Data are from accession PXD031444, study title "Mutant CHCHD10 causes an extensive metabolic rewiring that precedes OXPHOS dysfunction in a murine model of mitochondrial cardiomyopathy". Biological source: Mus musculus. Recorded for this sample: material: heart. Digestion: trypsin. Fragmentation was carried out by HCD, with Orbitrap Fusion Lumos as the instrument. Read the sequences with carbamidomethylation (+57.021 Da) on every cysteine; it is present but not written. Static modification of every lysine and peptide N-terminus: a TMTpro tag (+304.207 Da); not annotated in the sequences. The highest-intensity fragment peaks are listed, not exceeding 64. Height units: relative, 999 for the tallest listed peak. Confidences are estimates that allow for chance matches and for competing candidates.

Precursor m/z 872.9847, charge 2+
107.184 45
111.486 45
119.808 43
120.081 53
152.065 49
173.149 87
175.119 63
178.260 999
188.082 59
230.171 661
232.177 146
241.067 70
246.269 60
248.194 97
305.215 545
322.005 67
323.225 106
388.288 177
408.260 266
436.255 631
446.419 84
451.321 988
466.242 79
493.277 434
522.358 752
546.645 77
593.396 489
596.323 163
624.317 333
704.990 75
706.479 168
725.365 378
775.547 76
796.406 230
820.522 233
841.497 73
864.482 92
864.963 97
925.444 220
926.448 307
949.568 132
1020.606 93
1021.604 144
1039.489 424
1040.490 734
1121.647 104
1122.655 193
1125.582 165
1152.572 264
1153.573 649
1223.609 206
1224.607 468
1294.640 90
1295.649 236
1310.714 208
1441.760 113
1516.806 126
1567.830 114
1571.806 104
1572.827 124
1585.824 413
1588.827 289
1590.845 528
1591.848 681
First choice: MGMTAENLAAK
Match probability: 99%
Competing matches: none close
Calculated monoisotopic mass: 1743.9509 Da
Matched intensity: 44%
Bond coverage: 10 of 10
Organism: Mus musculus
Specificity: one end was not made by the enzyme
Order not shown by the fragments: none
Assigned peaks: 305.22 (tag ion), 408.26 (a1), 436.26 (b1), 451.32 (y1), 493.28 (b2), 522.36 (y2), 593.40 (y3), 596.32 (a3), 624.32 (b3), 706.48 (y4), 725.37 (b4), 796.41 (b5), 820.52 (y5), 925.44 (b6), 949.57 (y6), 1020.61 (y7), 1039.49 (b7), 1121.65 (y8), 1152.57 (b8), 1223.61 (b9), 1294.64 (b10)